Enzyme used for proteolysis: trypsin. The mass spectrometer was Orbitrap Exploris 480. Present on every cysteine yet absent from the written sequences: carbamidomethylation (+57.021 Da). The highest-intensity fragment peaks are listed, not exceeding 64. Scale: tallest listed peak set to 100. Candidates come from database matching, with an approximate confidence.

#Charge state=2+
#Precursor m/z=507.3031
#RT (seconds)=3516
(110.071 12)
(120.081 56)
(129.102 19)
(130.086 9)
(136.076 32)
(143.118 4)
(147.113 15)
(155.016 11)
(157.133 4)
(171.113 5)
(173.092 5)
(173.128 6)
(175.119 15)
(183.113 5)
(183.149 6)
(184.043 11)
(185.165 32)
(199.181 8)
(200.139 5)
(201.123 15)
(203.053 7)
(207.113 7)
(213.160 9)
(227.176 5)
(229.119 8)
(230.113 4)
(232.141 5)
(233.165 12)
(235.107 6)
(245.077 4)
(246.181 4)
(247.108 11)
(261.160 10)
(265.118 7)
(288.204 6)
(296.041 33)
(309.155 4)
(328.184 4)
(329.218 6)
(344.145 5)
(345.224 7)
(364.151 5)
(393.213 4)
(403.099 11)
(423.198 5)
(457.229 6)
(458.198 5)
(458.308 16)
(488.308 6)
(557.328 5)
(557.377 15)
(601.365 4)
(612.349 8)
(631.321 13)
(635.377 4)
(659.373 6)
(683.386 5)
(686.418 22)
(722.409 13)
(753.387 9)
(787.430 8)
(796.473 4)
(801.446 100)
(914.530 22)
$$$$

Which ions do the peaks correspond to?
y1+ +R 175.119 | y2+ +G 232.141 | y3+ +I 345.224 | y4+ +L 458.308 | y5+ +V 557.377 | y6+ +E 686.418 | y7+ +D 801.446 | y8+ +L 914.530 | b2+ +VL 213.160 | b3+ +D 328.184 | b4+ +E 457.229 | a2+ 185.165 | int(DEV) 344.145

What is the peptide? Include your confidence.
{"VLDEVLIGR": "high"}

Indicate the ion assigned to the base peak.
At m/z 801.446 the ion is y7+, which denotes the last 7 residues (DEVLIGR), charge 1+.

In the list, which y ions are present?
y1, y2, y3, y4, y5, y6, y7 and y8.

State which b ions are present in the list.
b2, b3 and b4.